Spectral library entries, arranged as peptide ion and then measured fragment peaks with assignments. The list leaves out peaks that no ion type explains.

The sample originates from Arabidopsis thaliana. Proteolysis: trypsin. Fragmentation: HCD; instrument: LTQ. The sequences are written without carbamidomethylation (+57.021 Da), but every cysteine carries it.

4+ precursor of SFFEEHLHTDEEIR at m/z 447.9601
102.055;5 = Imm-E
110.071;26 = Imm-H
120.081;100 = Imm-F
175.119;10 = y1+
207.112;42 = a2+
288.203;10 = y2+
546.289;7 = y4+
639.806;5 = y10++
704.327;6 = y11++
762.365;6 = y6+
899.421;6 = y7+
ID confidence: confident

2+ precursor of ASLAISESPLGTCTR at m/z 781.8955
133.043;12 = Imm-C(cam)
175.119;27 = y1+
254.149;59 = b3-H2O+
272.160;59 = b3+
315.202;15 = a4+
325.186;13 = b4-H2O+
343.197;86 = b4+
594.264;15 = y5+
804.403;60 = y7+
891.435;54 = y8+
1020.477;23 = y9+
1107.508;100 = y10+
1220.589;26 = y11+
ID confidence: confident